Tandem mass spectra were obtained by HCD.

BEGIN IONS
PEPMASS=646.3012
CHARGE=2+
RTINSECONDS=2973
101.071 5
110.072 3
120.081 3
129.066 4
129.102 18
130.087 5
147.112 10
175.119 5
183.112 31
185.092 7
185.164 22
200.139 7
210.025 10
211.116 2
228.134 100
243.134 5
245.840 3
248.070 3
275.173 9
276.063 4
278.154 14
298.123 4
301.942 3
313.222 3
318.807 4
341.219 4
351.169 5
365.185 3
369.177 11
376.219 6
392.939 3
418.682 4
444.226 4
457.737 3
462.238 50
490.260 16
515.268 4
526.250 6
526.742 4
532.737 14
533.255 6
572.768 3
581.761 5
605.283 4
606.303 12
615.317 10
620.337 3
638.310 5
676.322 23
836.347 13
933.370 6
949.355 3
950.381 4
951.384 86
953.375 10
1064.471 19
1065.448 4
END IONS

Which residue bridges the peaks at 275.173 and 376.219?
The residue matching the gap of 101.046 is threonine (T), residue mass 101.048.

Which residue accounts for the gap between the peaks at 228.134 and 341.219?
The observed gap, 113.085, agrees with the residue mass of leucine or isoleucine (L/I), 113.084.

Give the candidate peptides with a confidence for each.
#1 GAVIN[Deamidated]C[Carbamidomethyl]ADNTGAK (99%)

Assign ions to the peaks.
101.071 -> a2, 129.066 -> b2, 129.102 -> y1-H2O, 130.087 -> y1-NH3, 147.112 -> y1, 200.139 -> a3, 228.134 -> b3, 248.070 -> internal-N[Deamidated]C[Carbamidomethyl]-CO, 275.173 -> y3, 276.063 -> internal-N[Deamidated]C[Carbamidomethyl], 313.222 -> a4, 341.219 -> b4, 376.219 -> y4, 418.682 -> y8^2+, 490.260 -> y5, 532.737 -> y10^2+, 605.283 -> y6, 676.322 -> y7, 836.347 -> y8, 933.370 -> y9-H2O, 951.384 -> y9, 1064.471 -> y10

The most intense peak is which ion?
m/z 228.134 = b3; the first 3 residues (GAV), charge 1+.

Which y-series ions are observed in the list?
y1, y3, y4, y5, y6, y7, y8, y9 and y10.

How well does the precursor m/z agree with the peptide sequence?
theoretical_mz=646.3010; error=+0.3 ppm.